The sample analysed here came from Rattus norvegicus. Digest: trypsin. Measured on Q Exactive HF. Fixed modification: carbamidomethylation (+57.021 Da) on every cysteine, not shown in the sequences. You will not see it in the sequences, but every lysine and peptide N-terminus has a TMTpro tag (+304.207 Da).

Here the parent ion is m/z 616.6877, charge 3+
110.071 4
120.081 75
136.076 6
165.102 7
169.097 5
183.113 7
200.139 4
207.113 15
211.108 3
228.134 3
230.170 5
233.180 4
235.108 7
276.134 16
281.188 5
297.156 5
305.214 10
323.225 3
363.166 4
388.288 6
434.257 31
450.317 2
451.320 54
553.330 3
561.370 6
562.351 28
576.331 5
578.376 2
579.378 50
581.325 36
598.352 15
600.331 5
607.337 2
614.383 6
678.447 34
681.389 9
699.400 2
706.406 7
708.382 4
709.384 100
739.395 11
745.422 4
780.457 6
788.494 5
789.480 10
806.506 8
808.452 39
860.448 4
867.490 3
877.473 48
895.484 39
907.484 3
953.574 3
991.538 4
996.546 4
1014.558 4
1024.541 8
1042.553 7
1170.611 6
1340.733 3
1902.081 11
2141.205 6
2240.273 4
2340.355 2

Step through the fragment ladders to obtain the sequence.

For precursor m/z 616.6877 and charge 3+: neutral mass 1847.041 Da.

y series, reading in from the C-terminus, initial value water plus a proton (19.018):
y1 451.320: +432.302 = K(+304.21)
y2 579.378: +128.058 = Q
y3 678.447: +99.069 = V
y4 806.506: +128.059 = Q
y5 953.574: +147.068 = F
Spacing between the final y ion and MH+: 894.47 = a stretch that the mass alone does not identify

With a proton (1.007) as the starting point, the b ladder from the N-terminus reads:
b1 434.257: +433.250 = E with the terminal +304.21
b2 581.325: +147.068 = F
b3 709.384: +128.059 = Q
b4 808.452: +99.068 = V
b5 895.484: +87.032 = S
b6 1042.553: +147.069 = F
b7 1170.611: +128.058 = Q
What is left from the last b ion to MH+ less water: 659.43 = a stretch that the mass alone does not identify

Match: EFQVSFQVQK, calculated mass 1847.044 Da.

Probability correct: 99%
Identified fragments: 120.08 Imm-F; 200.14 int(QV-CO); 207.11 int(SF-CO); 228.13 int(QV); 235.11 int(SF); 276.13 int(FQ); 305.21 tag ion; 363.17 int(SFQ); 434.26 b(1); 451.32 y(1); 553.33 a(2); 561.37 y(2)-H2O; 562.35 y(2)-NH3; 579.38 y(2); 581.33 b(2); 678.45 y(3); 681.39 a(3); 709.38 b(3); 780.46 a(4); 788.49 y(4)-H2O; 789.48 y(4)-NH3; 806.51 y(4); 808.45 b(4); 867.49 a(5); 877.47 b(5)-H2O; 895.48 b(5); 953.57 y(5); 1014.56 a(6); 1024.54 b(6)-H2O; 1042.55 b(6); 1170.61 b(7)